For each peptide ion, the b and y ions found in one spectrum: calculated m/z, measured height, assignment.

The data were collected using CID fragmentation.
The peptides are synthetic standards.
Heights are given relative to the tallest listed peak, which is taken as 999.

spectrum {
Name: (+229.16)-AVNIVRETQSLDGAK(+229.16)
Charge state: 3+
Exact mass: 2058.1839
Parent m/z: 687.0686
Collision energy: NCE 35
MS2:
301.207	80 "b1"
376.276	190 "y1"
400.276	40 "b2"
441.790	30 "b6^2+"
447.313	90 "y2"
474.272	50 "y7^2+"
504.334	519 "y3"
506.311	60 "b7^2+"
514.319	50 "b3"
556.835	30 "b8^2+"
589.317	40 "y9^2+"
619.361	150 "y4"
620.864	250 "b9^2+"
627.403	100 "b4"
664.380	150 "b10^2+"
667.367	60 "y10^2+"
716.901	20 "y11^2+"
720.922	70 "b11^2+"
726.471	70 "b5"
732.445	80 "y5"
773.444	40 "y12^2+"
778.436	999 "b12^2+"
806.946	100 "b13^2+"
819.477	80 "y6"
830.465	110 "y13^2+"
842.465	130 "b14^2+"
879.999	160 "y14^2+"
882.572	20 "b6"
947.536	20 "y7"
1048.584	20 "y8"
1177.626	20 "y9"
1555.864	10 "b12"
}

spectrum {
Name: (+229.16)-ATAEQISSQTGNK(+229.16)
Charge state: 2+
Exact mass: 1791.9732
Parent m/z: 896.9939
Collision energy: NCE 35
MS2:
301.207	80 "b1"
376.276	140 "y1"
402.255	140 "b2"
473.292	200 "b3"
490.319	70 "y2"
547.340	310 "y3"
602.335	450 "b4"
648.388	390 "y4"
730.393	709 "b5"
776.446	130 "y5"
843.477	739 "b6"
863.478	390 "y6"
930.509	260 "b7"
950.510	999 "y7"
1017.541	110 "b8"
1063.594	390 "y8"
1145.600	180 "b9"
1191.653	430 "y9"
1246.648	170 "b10"
1303.669	50 "b11"
1320.696	230 "y10"
1391.733	200 "y11"
1417.712	110 "b12"
1492.781	260 "y12"
}

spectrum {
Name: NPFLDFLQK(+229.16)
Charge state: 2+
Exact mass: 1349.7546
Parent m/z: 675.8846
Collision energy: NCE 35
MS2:
212.103	40 "b2"
359.171	260 "b3"
376.276	829 "y1"
472.255	240 "b4"
496.803	10 "y6^2+"
504.334	999 "y2"
570.337	450 "y7^2+"
587.282	250 "b5"
617.418	549 "y3"
618.863	490 "y8^2+"
734.351	270 "b6"
764.487	350 "y4"
847.435	410 "b7"
879.514	679 "y5"
975.493	320 "b8"
992.598	260 "y6"
1139.666	50 "y7"
}

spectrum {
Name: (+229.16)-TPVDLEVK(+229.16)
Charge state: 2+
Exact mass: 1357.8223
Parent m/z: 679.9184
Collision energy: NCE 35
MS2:
331.218	490 "b1"
376.276	230 "y1"
475.344	340 "y2"
514.813	90 "y7^2+"
527.339	70 "b3"
604.387	130 "y3"
642.366	909 "b4"
717.471	919 "y4"
755.450	60 "b5"
832.498	130 "y5"
884.493	220 "b6"
931.566	30 "y6"
983.561	100 "b7"
1028.619	999 "y7"
}

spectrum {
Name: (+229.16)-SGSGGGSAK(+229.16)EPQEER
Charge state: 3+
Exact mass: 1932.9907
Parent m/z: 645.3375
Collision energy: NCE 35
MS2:
304.162	250 "y2"
317.202	30 "b1"
374.224	20 "b2"
433.204	30 "y3"
461.256	30 "b3"
518.277	20 "b4"
561.263	30 "y4"
572.812	50 "y7^2+"
574.327	200 "b9^2+"
608.330	50 "y8^2+"
632.320	120 "b6"
638.849	889 "b10^2+"
658.315	430 "y5"
687.375	30 "b11^2+"
708.868	30 "y11^2+"
719.352	40 "b7"
737.378	70 "y12^2+"
751.404	200 "b12^2+"
780.894	30 "y13^2+"
787.358	30 "y6"
790.389	20 "b8"
809.405	180 "y14^2+"
815.925	999 "b13^2+"
880.447	440 "b14^2+"
1276.690	10 "b10"
1473.750	20 "y12"
}

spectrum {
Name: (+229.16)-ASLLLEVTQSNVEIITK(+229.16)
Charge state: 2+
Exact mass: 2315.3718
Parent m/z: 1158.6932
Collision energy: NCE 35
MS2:
376.276	291 "y1"
388.239	83 "b2"
477.323	250 "y2"
501.323	208 "b3"
590.407	208 "y3"
614.407	416 "b4"
703.492	250 "y4"
727.492	375 "b5"
832.534	250 "y5"
851.993	166 "y13^2+"
856.534	916 "b6"
908.535	42 "y14^2+"
931.603	166 "y6"
955.603	999 "b7"
1045.646	375 "y7"
1056.650	291 "b8"
1132.677	416 "y8"
1184.709	166 "b9"
1260.736	250 "y9"
1271.741	125 "b10"
1361.784	833 "y10"
1385.784	125 "b11"
1460.852	375 "y11"
1484.852	125 "b12"
1589.895	333 "y12"
1613.895	250 "b13"
1702.979	166 "y13"
1726.979	166 "b14"
1816.063	83 "y14"
1840.063	125 "b15"
1941.111	83 "b16"
}

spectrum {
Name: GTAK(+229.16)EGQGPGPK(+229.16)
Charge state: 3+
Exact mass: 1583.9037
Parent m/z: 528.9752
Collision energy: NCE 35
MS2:
230.114	160 "b3"
237.168	180 "y2^2+"
265.679	100 "y3^2+"
294.189	20 "b4^2+"
314.205	899 "y4^2+"
342.716	759 "y5^2+"
358.711	40 "b5^2+"
376.276	280 "y1"
387.221	60 "b6^2+"
406.745	160 "y6^2+"
435.256	140 "y7^2+"
451.251	360 "b7^2+"
473.328	939 "y2"
479.761	310 "b8^2+"
499.777	80 "y8^2+"
530.350	20 "y3"
556.799	130 "b10^2+"
587.371	110 "b4"
605.325	20 "b11^2+"
627.403	999 "y4"
678.406	70 "y9^2+"
684.424	869 "y5"
713.925	60 "y10^2+"
716.414	190 "b5"
773.435	160 "b6"
812.483	30 "y6"
869.504	50 "y7"
901.494	480 "b7"
958.516	380 "b8"
}

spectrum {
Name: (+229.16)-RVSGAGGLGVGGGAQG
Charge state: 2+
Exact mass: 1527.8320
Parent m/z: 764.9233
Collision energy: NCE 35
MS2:
386.271	50 "b1"
389.178	10 "y5"
446.199	50 "y6"
464.282	30 "b8^2+"
485.340	20 "b2"
492.793	100 "b9^2+"
542.327	90 "b10^2+"
545.268	20 "y7"
570.838	110 "b11^2+"
572.372	40 "b3"
599.349	120 "b12^2+"
602.289	50 "y8"
627.859	320 "b13^2+"
629.393	40 "b4"
663.378	340 "b14^2+"
700.430	110 "b5"
715.373	50 "y9"
727.407	999 "b15^2+"
757.452	100 "b6"
814.473	50 "b7"
829.416	30 "y11"
900.453	40 "y12"
927.557	150 "b8"
957.475	20 "y13"
984.579	100 "b9"
1044.507	10 "y14"
1083.647	250 "b10"
1140.669	80 "b11"
1197.690	40 "b12"
1254.712	40 "b13"
1325.749	110 "b14"
}

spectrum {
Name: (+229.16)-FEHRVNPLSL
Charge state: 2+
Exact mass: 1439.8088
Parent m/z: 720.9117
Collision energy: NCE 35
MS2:
377.239	130 "b1"
429.271	80 "y4"
449.758	50 "b5^2+"
506.281	829 "b2"
532.796	40 "y9^2+"
543.314	20 "y5"
555.306	320 "b7^2+"
611.848	999 "b8^2+"
642.382	70 "y6"
643.340	110 "b3"
655.364	629 "b9^2+"
798.483	80 "y7"
799.441	100 "b4"
898.510	60 "b5"
935.542	699 "y8"
1012.553	200 "b6"
1064.585	170 "y9"
1222.689	10 "b8"
}

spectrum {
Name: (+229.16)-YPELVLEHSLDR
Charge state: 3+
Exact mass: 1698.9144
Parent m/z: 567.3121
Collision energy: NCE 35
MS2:
175.119	140 "y1"
290.146	50 "y2"
314.164	330 "y5^2+"
378.685	60 "y6^2+"
393.234	90 "b1"
403.230	150 "y3"
435.227	350 "y7^2+"
484.762	180 "y8^2+"
490.262	739 "y4"
541.304	310 "y9^2+"
605.837	360 "b8^2+"
619.329	509 "b3"
627.321	959 "y5"
649.353	190 "b9^2+"
654.351	130 "y11^2+"
705.895	30 "b10^2+"
732.413	999 "b4"
756.363	679 "y6"
763.409	869 "b11^2+"
831.481	879 "b5"
869.448	529 "y7"
944.565	190 "b6"
968.516	60 "y8"
1073.608	250 "b7"
}

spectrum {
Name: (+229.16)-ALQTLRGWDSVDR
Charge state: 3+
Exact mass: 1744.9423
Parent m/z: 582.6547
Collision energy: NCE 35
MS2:
175.119	70 "y1"
301.207	30 "b1"
414.291	30 "b2"
456.795	80 "b6^2+"
476.246	370 "y4"
485.306	10 "b7^2+"
542.350	40 "b3"
552.283	20 "y9^2+"
591.273	30 "y5"
635.859	999 "b9^2+"
643.398	60 "b4"
666.836	30 "y11^2+"
679.375	110 "b10^2+"
723.378	50 "y12^2+"
728.909	60 "b11^2+"
756.482	30 "b5"
777.353	60 "y6"
786.423	999 "b12^2+"
834.374	90 "y7"
}

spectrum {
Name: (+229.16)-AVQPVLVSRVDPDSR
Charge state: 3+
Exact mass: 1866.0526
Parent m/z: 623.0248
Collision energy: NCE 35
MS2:
262.151	250 "y2"
400.276	10 "b2"
474.231	170 "y4"
528.334	30 "b3"
590.374	40 "b9^2+"
688.326	10 "y6"
697.422	809 "b11^2+"
803.462	999 "b13^2+"
846.978	10 "b14^2+"
}